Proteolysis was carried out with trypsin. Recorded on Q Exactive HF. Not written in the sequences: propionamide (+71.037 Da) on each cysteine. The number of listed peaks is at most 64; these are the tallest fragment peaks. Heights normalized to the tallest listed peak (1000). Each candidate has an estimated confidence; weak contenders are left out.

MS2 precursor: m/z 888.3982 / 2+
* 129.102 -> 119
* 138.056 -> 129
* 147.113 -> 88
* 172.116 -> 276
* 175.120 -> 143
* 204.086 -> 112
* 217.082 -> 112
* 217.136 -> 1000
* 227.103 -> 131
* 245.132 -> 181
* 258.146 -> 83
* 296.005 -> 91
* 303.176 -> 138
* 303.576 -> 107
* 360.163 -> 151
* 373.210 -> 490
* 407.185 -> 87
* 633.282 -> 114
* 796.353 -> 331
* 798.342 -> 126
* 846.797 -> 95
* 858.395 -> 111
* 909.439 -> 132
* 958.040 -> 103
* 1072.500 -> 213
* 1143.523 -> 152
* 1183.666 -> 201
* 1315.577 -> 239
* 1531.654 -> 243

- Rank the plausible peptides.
  - MIDTGDAYIYMEPEK (confidence 0.99)

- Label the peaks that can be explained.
  147.113 y1
373.210 y3
633.282 y5
796.353 y6
909.439 y7
1072.500 y8
1315.577 y11
1531.654 y13
245.132 b2
360.163 b3
1143.523 b10
129.102 y1-H2O
258.146 y2-H2O
217.136 a2
217.082 internal DT
227.103 internal EP

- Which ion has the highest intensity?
  Ion: a2. m/z: 217.136. Corresponds to the first 2 residues (MI), charge 1+, minus CO.